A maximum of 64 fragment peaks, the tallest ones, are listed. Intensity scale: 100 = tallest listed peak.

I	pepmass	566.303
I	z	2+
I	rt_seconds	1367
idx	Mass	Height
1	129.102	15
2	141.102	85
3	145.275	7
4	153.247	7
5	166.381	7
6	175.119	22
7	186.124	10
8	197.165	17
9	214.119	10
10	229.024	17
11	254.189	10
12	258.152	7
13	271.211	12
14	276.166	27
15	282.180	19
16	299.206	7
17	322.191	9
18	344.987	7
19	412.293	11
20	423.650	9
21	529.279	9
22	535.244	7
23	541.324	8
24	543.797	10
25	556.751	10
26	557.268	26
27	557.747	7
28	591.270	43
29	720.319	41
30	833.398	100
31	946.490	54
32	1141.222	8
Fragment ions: 175.119 y1 | 276.166 y2 | 591.270 y5 | 720.319 y6 | 833.398 y7 | 946.490 y8 | 186.124 b1 | 299.206 b2 | 412.293 b3 | 541.324 b4 | 258.152 y2-H2O | 282.180 b2-NH3 | 271.211 a2
Peptide candidates: {"(cam)-KLLEGEETR": "60%", "K(cam)LLEGEETR": "30%"}

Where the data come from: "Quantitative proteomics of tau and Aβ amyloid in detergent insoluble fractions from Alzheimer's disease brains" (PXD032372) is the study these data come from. The sample originates from Homo sapiens. Sarkosyl-insoluble pellets from frontal cortex of Alzheimer's disease brains were analysed by quantitative proteomics to measure amyloid-beta and tau peptides and their modifications. All runs are from AD brains; there is no control group. Recorded for this sample: material: frontal cortex; clinical group: Alzheimer's disease. Proteins were proteolysed with trypsin. The peptide ions were fragmented by HCD; the mass spectrometer was Orbitrap Eclipse.